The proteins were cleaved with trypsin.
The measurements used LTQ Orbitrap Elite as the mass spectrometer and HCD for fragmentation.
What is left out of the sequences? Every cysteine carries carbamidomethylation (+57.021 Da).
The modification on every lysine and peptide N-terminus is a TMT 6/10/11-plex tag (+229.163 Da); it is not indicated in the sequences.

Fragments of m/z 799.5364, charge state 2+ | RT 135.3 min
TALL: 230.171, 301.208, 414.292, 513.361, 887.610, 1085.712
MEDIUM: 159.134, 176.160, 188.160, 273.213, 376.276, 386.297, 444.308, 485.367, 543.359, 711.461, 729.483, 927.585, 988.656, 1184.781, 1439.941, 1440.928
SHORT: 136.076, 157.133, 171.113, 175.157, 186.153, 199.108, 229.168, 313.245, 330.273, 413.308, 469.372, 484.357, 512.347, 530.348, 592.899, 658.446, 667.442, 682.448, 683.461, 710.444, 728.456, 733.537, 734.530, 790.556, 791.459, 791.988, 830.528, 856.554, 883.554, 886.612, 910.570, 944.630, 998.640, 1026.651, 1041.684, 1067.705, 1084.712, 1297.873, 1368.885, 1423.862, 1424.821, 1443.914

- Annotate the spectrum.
  PT-CO internal (171.113), PT internal (199.108), whole tag (230.171), a1 (273.213), b1 (301.208), y1 (376.276), a2 (386.297), b2 (414.292), y4++ (444.308), a3 (485.367), b3 (513.361), y6++ (543.359), y7++ (592.899), PTPGK internal (710.444), b5 (711.461), y2 (733.537), y3 (790.556), y4 (887.610), y5 (988.656), y6-H2O (1067.705), y6 (1085.712), y7 (1184.781), y8 (1297.873)

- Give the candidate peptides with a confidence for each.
  ALVPTPGKK
Posterior probability: 99%
Lower-ranked matches: n/a

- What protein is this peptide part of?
  Nucleolin (Ncl, P09405), residues 117 to 125.